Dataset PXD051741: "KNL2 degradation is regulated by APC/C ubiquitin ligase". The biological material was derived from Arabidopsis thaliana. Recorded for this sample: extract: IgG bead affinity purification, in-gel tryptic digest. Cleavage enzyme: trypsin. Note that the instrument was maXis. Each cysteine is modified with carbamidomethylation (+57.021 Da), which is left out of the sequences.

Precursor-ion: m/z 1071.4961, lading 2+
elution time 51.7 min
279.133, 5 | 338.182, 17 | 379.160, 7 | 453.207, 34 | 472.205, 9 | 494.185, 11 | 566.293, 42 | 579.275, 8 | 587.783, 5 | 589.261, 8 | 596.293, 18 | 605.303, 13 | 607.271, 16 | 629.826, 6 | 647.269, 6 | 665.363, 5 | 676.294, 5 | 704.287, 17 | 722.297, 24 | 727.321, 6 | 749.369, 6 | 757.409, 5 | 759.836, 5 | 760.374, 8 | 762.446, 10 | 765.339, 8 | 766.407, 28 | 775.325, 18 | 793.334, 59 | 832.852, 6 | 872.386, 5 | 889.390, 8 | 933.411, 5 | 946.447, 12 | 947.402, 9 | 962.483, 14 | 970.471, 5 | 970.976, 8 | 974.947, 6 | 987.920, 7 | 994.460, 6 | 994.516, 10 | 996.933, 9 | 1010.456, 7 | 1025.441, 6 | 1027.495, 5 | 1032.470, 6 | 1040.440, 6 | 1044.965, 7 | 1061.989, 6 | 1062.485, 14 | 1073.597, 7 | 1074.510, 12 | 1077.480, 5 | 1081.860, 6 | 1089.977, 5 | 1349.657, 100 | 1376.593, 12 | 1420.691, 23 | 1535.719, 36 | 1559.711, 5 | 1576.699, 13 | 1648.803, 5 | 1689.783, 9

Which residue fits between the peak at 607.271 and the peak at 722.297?
The interval measures 115.026 and matches aspartate (D), residue mass 115.027.

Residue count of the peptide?
18 residues in total.

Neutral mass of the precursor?
A neutral mass of 2140.978 Da follows from (m/z − 1.00728) × 2.

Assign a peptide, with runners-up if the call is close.
SYQDLDAPEEEVTVIDYR
Match probability: 99%

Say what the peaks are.
* 338.182 = y2 +YR
* 453.207 = y3 +D
* 566.293 = y4 +I
* 665.363 = y5 +V
* 766.407 = y6 +T
* 994.516 = y8 +EV
* 1349.657 = y11 +PEE
* 1420.691 = y12 +A
* 1535.719 = y13 +D
* 1648.803 = y14 +L
* 946.447 = y16^2+ +QD
* 379.160 = b3 +SYQ
* 494.185 = b4 +D
* 607.271 = b5 +L
* 722.297 = b6 +D
* 793.334 = b7 +A
* 1376.593 = b12
* 1576.699 = b14 +TV
* 1689.783 = b15 +I
* 589.261 = b5-18
* 704.287 = b6-18
* 775.325 = b7-18
* 579.275 = a5
* 765.339 = a7
* 1062.485 = precursor-18^2+
* 472.205 = int QDLD

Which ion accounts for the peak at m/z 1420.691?
Peak m/z 1420.691 -> y12: the last 12 residues (APEEEVTVIDYR), charge 1+.

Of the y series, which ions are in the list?
y2, y3, y4, y5, y6, y8, y11, y12, y13, y14 and y16.

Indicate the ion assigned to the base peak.
At m/z 1349.657 the ion is y11, which denotes the last 11 residues (PEEEVTVIDYR), charge 1+.

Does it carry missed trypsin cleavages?
None were missed.